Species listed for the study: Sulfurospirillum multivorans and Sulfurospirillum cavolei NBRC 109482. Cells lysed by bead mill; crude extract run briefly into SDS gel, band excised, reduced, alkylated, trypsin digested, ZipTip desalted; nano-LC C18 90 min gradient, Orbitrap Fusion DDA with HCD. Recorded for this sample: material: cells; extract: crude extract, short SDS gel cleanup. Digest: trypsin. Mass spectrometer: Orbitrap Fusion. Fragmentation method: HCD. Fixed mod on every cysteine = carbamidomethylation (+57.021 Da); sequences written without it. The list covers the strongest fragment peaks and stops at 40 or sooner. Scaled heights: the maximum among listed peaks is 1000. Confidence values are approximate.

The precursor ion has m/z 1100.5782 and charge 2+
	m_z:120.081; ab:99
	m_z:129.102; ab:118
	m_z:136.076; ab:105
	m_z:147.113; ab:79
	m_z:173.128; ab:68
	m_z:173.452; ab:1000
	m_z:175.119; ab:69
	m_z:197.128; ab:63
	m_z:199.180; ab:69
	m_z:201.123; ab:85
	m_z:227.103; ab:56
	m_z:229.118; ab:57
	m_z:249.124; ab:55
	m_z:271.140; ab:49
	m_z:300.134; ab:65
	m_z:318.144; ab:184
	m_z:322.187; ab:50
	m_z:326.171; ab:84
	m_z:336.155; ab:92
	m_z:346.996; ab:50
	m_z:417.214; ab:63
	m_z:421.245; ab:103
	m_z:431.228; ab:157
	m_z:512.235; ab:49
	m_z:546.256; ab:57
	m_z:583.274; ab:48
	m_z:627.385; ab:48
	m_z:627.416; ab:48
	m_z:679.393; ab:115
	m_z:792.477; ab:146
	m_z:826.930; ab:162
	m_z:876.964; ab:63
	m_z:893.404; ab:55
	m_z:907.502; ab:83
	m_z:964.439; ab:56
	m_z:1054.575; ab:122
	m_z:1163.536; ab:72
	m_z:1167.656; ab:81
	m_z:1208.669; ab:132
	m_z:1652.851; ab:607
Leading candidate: FTSIVPEMQLFDLPFIFR
Certainty: 70%
Competing matches: FTSIVPEMQLFDLPFLFR (confidence 30%)
Precursor neutral mass: 2199.142 Da
Interpreted peaks (first sequence): 120.08: imm. F | 173.13: SI-CO internal | 175.12: y1 | 197.13: VP internal | 201.12: SI internal | 227.10: PE internal | 229.12: DL internal | 249.12: b2 | 318.14: b3-H2O | 322.19: y2 | 326.17: VPE internal | 336.16: b3 | 431.23: b4-H2O | 679.39: y5 | 792.48: y6 | 826.93: y13++ | 907.50: y7 | 1054.58: y8 | 1167.66: y9 | 1652.85: y13